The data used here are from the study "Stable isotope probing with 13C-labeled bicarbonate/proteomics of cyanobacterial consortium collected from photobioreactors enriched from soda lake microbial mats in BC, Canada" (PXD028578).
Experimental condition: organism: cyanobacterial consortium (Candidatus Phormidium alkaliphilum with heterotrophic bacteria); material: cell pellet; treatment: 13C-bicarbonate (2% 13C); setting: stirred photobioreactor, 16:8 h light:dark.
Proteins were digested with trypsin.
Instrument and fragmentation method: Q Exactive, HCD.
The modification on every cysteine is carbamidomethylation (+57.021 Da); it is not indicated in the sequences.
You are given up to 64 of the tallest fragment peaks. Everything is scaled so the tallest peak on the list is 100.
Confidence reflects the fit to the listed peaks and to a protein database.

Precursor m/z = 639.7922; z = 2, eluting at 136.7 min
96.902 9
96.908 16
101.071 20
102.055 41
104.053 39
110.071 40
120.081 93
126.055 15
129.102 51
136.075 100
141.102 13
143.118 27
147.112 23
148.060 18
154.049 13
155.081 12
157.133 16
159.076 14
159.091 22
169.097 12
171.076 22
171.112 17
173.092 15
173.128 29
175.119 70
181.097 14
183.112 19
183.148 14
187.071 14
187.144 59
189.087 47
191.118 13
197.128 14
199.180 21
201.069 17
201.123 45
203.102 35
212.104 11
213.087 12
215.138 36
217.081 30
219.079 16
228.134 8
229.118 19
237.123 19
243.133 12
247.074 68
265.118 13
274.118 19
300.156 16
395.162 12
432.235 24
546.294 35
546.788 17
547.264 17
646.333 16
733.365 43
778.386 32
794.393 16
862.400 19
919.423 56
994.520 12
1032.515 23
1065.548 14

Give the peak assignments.
y1 +R	175.119
y3 +WA	432.235
y4 +D	547.264
y5 +V	646.333
y6 +S	733.365
y7 +E	862.400
y8 +G	919.423
y9 +L	1032.515
b2 +MD	247.074
a2	219.079
int. LGE	300.156
immonium E	102.055
immonium M	104.053
immonium W	159.091

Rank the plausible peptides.
1. MDLGESVDWAR [99%]

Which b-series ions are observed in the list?
b2.

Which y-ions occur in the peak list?
y1, y3, y4, y5, y6, y7, y8 and y9.

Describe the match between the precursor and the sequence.
The mass error is -0.9 ppm, as the calculated m/z is 639.7928.

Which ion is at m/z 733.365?
Peak at m/z 733.365, assigned y6: the last 6 residues (SVDWAR), charge 1+.